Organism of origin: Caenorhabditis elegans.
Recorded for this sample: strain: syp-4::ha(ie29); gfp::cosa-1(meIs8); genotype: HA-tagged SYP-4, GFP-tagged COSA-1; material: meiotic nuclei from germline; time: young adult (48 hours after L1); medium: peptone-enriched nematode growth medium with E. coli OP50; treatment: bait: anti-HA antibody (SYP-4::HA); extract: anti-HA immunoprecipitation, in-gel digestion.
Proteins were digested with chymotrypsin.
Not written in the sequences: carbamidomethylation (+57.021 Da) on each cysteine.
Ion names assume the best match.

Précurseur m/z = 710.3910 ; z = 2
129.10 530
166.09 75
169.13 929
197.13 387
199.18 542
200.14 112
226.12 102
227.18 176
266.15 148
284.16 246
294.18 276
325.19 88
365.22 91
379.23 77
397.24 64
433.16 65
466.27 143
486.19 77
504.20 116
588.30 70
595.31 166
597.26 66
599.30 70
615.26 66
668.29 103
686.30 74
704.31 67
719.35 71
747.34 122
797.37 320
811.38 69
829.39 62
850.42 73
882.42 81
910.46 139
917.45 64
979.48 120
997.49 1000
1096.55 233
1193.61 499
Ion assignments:
166.09 → y1
169.13 → PV-28 internal
197.13 → PV internal
199.18 → a2
200.14 → AK internal
227.18 → b2
266.15 → PVS-18 internal
284.16 → PVS internal
294.18 → y2
365.22 → y3
397.24 → IPVS internal
433.16 → SDET internal
466.27 → y4
588.30 → y11-18^2
595.31 → y5
599.30 → PVSISD internal
797.37 → y7
910.46 → y8
979.48 → y9-18
997.49 → y9
1096.55 → y10
1193.61 → y11
Ranking:
- LIPVSISDETAKF (confident, 99%)
Molecular formula: C65H106N14O21; Mass error: +1.2 ppm; Explained intensity: 75%; Bond coverage: 10 of 12; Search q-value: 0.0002; Protein: Translocon-associated protein subunit delta (trap-4, Q9U238); Protein's organism: Caenorhabditis elegans; Order not fixed by the main ion series: S7-D8